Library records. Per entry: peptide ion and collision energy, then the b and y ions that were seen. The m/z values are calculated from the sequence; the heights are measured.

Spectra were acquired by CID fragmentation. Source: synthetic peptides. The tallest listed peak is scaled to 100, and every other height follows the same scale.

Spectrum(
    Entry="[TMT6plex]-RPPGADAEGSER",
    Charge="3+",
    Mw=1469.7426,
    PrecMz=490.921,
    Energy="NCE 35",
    ms2={175.119: (11, "y1"), 304.162: (3, "y2"), 319.203: (2, "b4^2+"), 354.721: (3, "b5^2+"), 386.271: (2, "b1"), 412.235: (100, "b6^2+"), 417.683: (2, "y8^2+"), 446.194: (2, "y9^2+"), 447.753: (5, "b7^2+"), 448.215: (25, "y4"), 483.324: (3, "b2"), 512.275: (21, "b8^2+"), 540.785: (9, "b9^2+"), 543.247: (8, "y11^2+"), 577.258: (7, "y5"), 584.301: (16, "b10^2+"), 648.295: (74, "y6"), 648.823: (18, "b11^2+"), 763.322: (5, "y7"), 834.359: (2, "y8"), 891.380: (1, "y9")}
)

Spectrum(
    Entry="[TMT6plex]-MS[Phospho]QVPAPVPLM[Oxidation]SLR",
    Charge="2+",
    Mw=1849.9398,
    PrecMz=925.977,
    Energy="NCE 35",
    ms2={361.211: (4, "b1"), 375.235: (1, "y3"), 464.768: (1, "y8^2+"), 528.209: (3, "b2"), 656.268: (6, "b3"), 732.407: (16, "y6"), 745.875: (1, "y13^2+"), 755.336: (41, "b4"), 831.476: (100, "y7"), 852.389: (2, "b5"), 999.566: (2, "y9"), 1020.479: (1, "b7"), 1096.618: (54, "y10"), 1119.547: (13, "b8"), 1195.687: (6, "y11"), 1323.745: (4, "y12"), 1329.684: (2, "b10"), 1476.719: (1, "b11"), 1490.744: (1, "y13")}
)

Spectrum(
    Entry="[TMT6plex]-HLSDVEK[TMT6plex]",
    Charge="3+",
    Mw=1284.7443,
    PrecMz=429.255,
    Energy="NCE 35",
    ms2={240.660: (3, "b2^2+"), 253.163: (1, "y2^2+"), 284.176: (23, "b3^2+"), 302.697: (12, "y3^2+"), 341.690: (85, "b4^2+"), 360.210: (2, "y4^2+"), 367.229: (12, "b1"), 376.276: (55, "y1"), 391.224: (42, "b5^2+"), 403.727: (3, "y5^2+"), 455.745: (46, "b6^2+"), 460.269: (2, "y6^2+"), 480.313: (9, "b2"), 505.318: (100, "y2"), 567.345: (10, "b3"), 604.387: (14, "y3"), 682.372: (29, "b4"), 719.414: (11, "y4"), 781.441: (6, "b5"), 806.446: (1, "y5")}
)

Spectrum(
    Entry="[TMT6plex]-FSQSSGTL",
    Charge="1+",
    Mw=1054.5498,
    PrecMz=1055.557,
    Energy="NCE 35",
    ms2={377.239: (21, "b1"), 464.271: (22, "b2"), 592.294: (52, "y6"), 679.361: (52, "b4"), 766.393: (56, "b5"), 823.415: (50, "b6"), 924.462: (100, "b7")}
)

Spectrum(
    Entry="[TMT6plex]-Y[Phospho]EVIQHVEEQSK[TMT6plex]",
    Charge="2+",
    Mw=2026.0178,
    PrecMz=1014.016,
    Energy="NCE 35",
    ms2={376.276: (21, "y1"), 463.308: (25, "y2"), 473.200: (19, "b1"), 474.764: (5, "y6^2+"), 540.260: (1, "b6^2+"), 543.293: (2, "y7^2+"), 589.794: (3, "b7^2+"), 591.366: (31, "y3"), 602.242: (44, "b2"), 654.315: (2, "b8^2+"), 701.311: (65, "b3"), 713.399: (1, "y10^2+"), 720.409: (44, "y4"), 777.920: (3, "y11^2+"), 782.866: (3, "b10^2+"), 814.395: (83, "b4"), 826.382: (3, "b11^2+"), 849.452: (73, "y5"), 942.453: (100, "b5"), 948.520: (68, "y6"), 1079.512: (38, "b6"), 1085.579: (90, "y7"), 1178.581: (43, "b7"), 1213.637: (44, "y8"), 1307.623: (31, "b8"), 1326.721: (33, "y9"), 1425.790: (15, "y10"), 1436.666: (25, "b9"), 1554.833: (15, "y11"), 1564.725: (13, "b10"), 1651.757: (3, "b11")}
)

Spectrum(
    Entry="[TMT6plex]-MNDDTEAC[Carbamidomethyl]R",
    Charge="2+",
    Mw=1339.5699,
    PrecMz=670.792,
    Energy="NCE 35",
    ms2={335.150: (3, "y2"), 361.211: (5, "b1"), 406.187: (37, "y3"), 475.254: (9, "b2"), 535.229: (2, "y4"), 590.281: (74, "b3"), 636.277: (100, "y5"), 705.307: (80, "b4"), 751.304: (54, "y6"), 806.355: (8, "b5"), 866.331: (7, "y7"), 935.398: (40, "b6"), 980.374: (11, "y8"), 1006.435: (18, "b7"), 1166.466: (13, "b8")}
)

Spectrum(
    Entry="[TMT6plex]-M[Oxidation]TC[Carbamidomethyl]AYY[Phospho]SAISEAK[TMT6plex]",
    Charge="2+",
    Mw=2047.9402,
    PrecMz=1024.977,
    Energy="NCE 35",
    ms2={376.276: (37, "y1"), 377.206: (16, "b1"), 447.313: (63, "y2"), 478.253: (7, "b2"), 576.355: (20, "y3"), 638.284: (17, "b3"), 663.387: (100, "y4"), 709.321: (17, "b4"), 776.472: (27, "y5"), 786.354: (1, "y11^2+"), 836.878: (1, "y12^2+"), 847.509: (23, "y6"), 872.384: (20, "b5"), 934.541: (65, "y7"), 1115.414: (11, "b6"), 1177.570: (28, "y8"), 1202.446: (4, "b7"), 1273.483: (13, "b8"), 1340.634: (38, "y9"), 1386.567: (41, "b9"), 1411.671: (42, "y10"), 1473.599: (4, "b10"), 1571.701: (8, "y11"), 1602.642: (13, "b11"), 1672.749: (24, "y12"), 1673.679: (30, "b12")}
)

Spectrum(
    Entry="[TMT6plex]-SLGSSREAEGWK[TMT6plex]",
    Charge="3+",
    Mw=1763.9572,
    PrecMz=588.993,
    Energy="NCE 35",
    ms2={281.681: (1, "y2^2+"), 317.202: (12, "b1"), 374.713: (2, "y4^2+"), 376.276: (43, "y1"), 409.240: (31, "b6^2+"), 410.232: (2, "y5^2+"), 430.286: (9, "b2"), 473.761: (16, "b7^2+"), 474.753: (3, "y6^2+"), 487.308: (7, "b3"), 509.280: (8, "b8^2+"), 552.804: (21, "y7^2+"), 562.355: (59, "y2"), 573.801: (100, "b9^2+"), 574.340: (61, "b4"), 596.320: (4, "y8^2+"), 602.312: (15, "b10^2+"), 619.377: (86, "y3"), 639.836: (5, "y9^2+"), 661.372: (6, "b5"), 668.346: (27, "y10^2+"), 695.352: (15, "b11^2+"), 724.888: (37, "y11^2+"), 748.419: (15, "y4"), 817.473: (2, "b6"), 819.456: (18, "y5"), 946.516: (2, "b7"), 948.499: (12, "y6"), 1146.595: (1, "b9"), 1389.696: (1, "b11")}
)

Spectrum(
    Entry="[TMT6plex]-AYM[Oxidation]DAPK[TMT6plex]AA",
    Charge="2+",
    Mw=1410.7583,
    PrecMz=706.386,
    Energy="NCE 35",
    ms2={301.207: (8, "b1"), 464.271: (9, "b2"), 518.350: (3, "y3"), 556.286: (1, "y8^2+"), 611.306: (7, "b3"), 615.403: (24, "y4"), 626.344: (18, "b7^2+"), 661.863: (87, "b8^2+"), 686.440: (100, "y5"), 726.333: (54, "b4"), 797.370: (13, "b5"), 801.467: (7, "y6"), 948.502: (5, "y7"), 1111.566: (7, "y8")}
)

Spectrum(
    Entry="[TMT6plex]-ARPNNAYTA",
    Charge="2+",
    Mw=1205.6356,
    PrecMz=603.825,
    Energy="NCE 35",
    ms2={191.103: (5, "y2"), 301.207: (3, "b1"), 334.706: (1, "b4^2+"), 391.727: (7, "b5^2+"), 425.203: (1, "y4"), 427.246: (33, "b6^2+"), 453.725: (2, "y8^2+"), 457.308: (8, "b2"), 508.777: (64, "b7^2+"), 539.246: (4, "y5"), 554.361: (3, "b3"), 559.301: (100, "b8^2+"), 668.404: (1, "b4"), 750.342: (5, "y7"), 782.447: (2, "b5"), 853.484: (13, "b6"), 906.443: (2, "y8"), 1016.547: (20, "b7")}
)